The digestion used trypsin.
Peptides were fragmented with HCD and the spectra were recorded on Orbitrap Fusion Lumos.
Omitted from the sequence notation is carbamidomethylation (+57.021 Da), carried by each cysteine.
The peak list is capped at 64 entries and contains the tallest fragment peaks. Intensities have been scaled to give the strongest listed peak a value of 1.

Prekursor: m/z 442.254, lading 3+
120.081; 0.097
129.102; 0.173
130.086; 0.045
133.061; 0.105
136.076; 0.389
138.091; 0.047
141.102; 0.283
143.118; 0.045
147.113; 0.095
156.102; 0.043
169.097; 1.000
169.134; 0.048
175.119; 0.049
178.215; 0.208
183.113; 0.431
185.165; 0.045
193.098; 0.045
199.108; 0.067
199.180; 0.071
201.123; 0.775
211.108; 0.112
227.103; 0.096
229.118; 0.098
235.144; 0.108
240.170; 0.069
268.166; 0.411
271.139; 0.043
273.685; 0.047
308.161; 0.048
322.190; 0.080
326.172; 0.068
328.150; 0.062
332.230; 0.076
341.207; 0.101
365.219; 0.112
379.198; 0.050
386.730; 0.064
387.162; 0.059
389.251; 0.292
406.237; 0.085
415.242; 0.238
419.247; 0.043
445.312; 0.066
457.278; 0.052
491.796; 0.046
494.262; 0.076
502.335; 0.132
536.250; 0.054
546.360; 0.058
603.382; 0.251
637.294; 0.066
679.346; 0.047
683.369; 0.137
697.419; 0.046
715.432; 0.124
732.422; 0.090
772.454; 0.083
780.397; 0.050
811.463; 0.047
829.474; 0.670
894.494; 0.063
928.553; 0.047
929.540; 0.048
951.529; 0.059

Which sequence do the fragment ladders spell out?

Precursor: m/z 442.254; charge: 3+; neutral mass: 1323.740 Da.

y ions in order from the C-terminus, measured from water plus a proton (19.018):
y1 147.113: +128.095 = K
y 389.251: +242.138 = perhaps E + L/I, or K + N (order unknown)
y 502.335: +113.084 = L/I
y 603.382: +101.047 = T
y 732.422: +129.040 = E
y 829.474: +97.052 = P
y 928.553: +99.079 = V
Mass difference, last y ion to MH+: 396.19 = an unread stretch

b series, reading in from the N-terminus, initial value a proton (1.007):
b2 229.118: +228.111 = perhaps D + L/I, or E + V, or M + P (order unknown)
b3 326.172: +97.054 = P

The complement of y 928.553 lies 71.03 from b 326.172: A

Result: [gap 228.111]PAVPETL[gap 242.138]K, incomplete where a mass is shown. Mass does not tell L from I, so L stands for either.

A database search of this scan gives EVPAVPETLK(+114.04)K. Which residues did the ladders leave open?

228.111 Da is EV, whose residues add up to 228.111.
242.138 Da is K(+114.04), whose residues add up to 242.138.
The peptide's calculated mass is 1323.740 Da.

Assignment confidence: 0.99
Fragment ions: 201.123: a2, 829.474: y6, 268.166: int. VPA, 389.251: y2, 603.382: y4, 415.242: y6 2+, 129.102: y1-H2O, 683.369: int. PETLK(+114.04), 502.335: y3, 211.108: b2-H2O, 365.219: int. PAVP, 229.118: b2, 147.113: y1, 732.422: y5, 406.237: y6-H2O 2+, 494.262: int. PAVPE, 326.172: b3, 328.150: int. PET, 457.278: int. TLK(+114.04), 379.198: b4-H2O, 308.161: b3-H2O, 928.553: y7, 811.463: y6-H2O, 130.086: y1-NH3